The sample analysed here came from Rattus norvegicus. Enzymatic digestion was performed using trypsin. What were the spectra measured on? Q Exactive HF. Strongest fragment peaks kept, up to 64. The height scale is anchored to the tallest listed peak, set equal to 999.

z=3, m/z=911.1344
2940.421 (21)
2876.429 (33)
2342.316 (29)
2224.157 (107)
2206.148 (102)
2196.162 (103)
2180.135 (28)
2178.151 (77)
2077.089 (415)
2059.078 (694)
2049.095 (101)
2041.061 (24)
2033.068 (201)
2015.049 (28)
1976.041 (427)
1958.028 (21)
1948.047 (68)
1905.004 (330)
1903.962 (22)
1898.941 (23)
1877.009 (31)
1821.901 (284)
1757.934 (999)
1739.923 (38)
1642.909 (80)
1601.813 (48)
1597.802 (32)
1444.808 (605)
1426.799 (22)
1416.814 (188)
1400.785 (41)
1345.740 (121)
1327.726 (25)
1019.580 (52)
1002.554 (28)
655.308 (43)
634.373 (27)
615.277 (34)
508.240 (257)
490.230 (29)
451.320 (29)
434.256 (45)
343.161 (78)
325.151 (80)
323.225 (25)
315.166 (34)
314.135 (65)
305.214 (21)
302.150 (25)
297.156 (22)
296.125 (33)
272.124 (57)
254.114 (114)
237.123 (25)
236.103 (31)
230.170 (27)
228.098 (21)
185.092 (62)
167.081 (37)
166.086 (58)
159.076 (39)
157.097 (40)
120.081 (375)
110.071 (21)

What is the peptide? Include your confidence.
[TMTpro]-ETVTQRPGATVPTDFATFPSSAF
Assignment confidence: very strong

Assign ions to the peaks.
- 1757.934: b14
- 2059.078: b17-18
- 1444.808: b11
- 1976.041: b16
- 2077.089: b17
- 120.081: imm(F)
- 1905.004: b15
- 508.240: y5
- 1416.814: a11
- 1345.740: b10
- 254.114: int. PSS-18
- 2224.157: b18
- 2196.162: a18
- 2206.148: b18-18
- 2049.095: a17
- 1642.909: b13
- 343.161: int. PSSA
- 1948.047: a16
- 314.135: int. PTD
- 185.092: int. PS
- 166.086: y1
- 272.124: int. PSS
- 1019.580: b6
- 434.256: b1
- 655.308: y6
- 157.097: int. PS-28
- 159.076: int. SA
- 1739.923: b14-18
- 167.081: int. PS-18
- 296.125: int. PTD-18
- 1877.009: a15
- 490.230: y5-18
- 1002.554: b6-17
- 634.373: b3
- 1327.726: b10-18
- 237.123: y2
- 1426.799: b11-18
- 305.214: intact tag
- 1958.028: b16-18

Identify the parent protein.
Dynactin subunit 1 (Dctn1, P28023), residues 1211 to 1233 (not unique: other genes encoding it, 1).

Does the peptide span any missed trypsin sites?
Missed sites: 0.

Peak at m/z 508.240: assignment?
The signal at m/z 508.240 corresponds to y5, namely the last 5 residues (PSSAF), charge 1+.

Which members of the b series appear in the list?
b1, b3, b6, b10, b11, b13, b14, b15, b16, b17 and b18.